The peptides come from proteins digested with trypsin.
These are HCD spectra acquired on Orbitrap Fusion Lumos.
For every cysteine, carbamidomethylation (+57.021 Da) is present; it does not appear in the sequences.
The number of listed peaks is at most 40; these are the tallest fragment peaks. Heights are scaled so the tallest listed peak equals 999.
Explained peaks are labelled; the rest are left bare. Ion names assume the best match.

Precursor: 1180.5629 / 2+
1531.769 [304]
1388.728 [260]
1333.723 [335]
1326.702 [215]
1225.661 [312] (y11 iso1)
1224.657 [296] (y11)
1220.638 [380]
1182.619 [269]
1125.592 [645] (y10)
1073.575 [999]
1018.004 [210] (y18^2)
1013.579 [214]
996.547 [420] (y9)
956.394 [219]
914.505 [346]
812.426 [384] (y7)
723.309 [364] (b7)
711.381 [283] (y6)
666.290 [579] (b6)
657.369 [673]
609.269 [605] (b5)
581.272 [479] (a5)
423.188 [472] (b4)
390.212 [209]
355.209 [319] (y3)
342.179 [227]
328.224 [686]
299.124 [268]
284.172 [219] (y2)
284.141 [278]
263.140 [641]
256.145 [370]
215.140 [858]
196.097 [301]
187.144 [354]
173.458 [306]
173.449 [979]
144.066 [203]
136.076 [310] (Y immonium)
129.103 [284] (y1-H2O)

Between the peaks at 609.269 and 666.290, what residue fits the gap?
The match is glycine (G): gap 57.021, residue mass 57.021.

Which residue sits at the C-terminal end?
Lysine (K).

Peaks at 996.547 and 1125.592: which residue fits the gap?
Gap of 129.045 observed, consistent with residue mass 129.043 for glutamate (E).

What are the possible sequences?
[Gln->pyro-Glu]-QVDPWGGSYYVEALTNEIAHK [99%]

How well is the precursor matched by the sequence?
Since the calculated m/z is 1180.5633, the error works out to -0.4 ppm.

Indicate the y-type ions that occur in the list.
y2, y3, y6, y7, y9, y10, y11 and y18.

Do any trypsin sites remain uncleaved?
None.

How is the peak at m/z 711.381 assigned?
Assignment for m/z 711.381: y6, i.e. the last 6 residues (NEIAHK), charge 1+.